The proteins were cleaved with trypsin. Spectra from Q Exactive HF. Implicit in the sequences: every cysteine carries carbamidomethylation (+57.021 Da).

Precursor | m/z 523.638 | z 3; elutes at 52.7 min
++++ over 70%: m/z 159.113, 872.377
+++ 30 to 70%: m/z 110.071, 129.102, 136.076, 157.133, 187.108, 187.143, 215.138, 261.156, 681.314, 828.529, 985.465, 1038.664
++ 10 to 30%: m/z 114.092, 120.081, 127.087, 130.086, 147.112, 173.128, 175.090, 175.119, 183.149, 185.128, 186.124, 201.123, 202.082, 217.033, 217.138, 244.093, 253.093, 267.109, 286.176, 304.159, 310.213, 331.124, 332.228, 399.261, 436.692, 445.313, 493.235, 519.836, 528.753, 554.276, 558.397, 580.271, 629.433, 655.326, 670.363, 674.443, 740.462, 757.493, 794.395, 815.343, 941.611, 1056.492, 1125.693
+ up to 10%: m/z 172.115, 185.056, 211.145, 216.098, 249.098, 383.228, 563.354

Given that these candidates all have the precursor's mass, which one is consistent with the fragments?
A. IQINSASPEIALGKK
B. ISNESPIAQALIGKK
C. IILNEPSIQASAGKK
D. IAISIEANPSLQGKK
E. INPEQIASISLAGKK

B, namely ISNESPIAQALIGKK.

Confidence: 99%
Peak labels:
1038.664  y10
129.102  y1-H2O
828.529  y8
173.128  a2
332.228  y3
629.433  y6
519.836  y10++
445.313  y4
147.112  y1
757.493  y7
331.124  SNE internal
1125.693  y11
558.397  y5
794.395  b8-H2O
201.123  b2
130.086  y1-NH3
740.462  y7-NH3
941.611  y9
563.354  y11++